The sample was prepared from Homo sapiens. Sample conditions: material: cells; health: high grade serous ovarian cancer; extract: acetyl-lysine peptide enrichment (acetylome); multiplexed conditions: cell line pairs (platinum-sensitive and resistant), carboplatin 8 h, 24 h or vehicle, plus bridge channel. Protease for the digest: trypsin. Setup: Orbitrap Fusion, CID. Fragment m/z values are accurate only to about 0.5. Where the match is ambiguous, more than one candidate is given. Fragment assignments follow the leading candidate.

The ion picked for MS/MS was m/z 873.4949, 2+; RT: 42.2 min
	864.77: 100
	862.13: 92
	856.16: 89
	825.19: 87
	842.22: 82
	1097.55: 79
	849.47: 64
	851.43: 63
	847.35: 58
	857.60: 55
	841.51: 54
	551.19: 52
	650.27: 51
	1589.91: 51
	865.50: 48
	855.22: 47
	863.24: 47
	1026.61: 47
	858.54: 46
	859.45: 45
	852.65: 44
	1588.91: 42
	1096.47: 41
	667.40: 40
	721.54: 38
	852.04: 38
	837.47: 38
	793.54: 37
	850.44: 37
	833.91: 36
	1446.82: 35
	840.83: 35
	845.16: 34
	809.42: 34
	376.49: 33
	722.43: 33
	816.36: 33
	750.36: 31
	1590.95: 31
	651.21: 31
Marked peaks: 667.40 is y3+ +YQK[TMT6plex], 837.47 is y4+ +K[Acetyl], 1096.47 is y7+ +AST, 551.19 is b3+ +[TMT6plex]-ASY, 650.27 is b4+ +V, 864.77 is prec-H2O++
Plausible peptides:
- [TMT6plex]-ASYVASTK[Acetyl]YQK[TMT6plex] - probable, 90%
PTMs: a TMT 6/10/11-plex tag on the N-terminus, acetylation on K8 and a TMT 6/10/11-plex tag on K11
Chemical formula: C74[13C]8H130N16[15N]2O23
Matched intensity: 16%
Bond coverage: 4 of 10
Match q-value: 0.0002
Neutral mass: 1744.975 Da
Order not shown by the fragments: A1-Y3, A5-T7, Y9-K11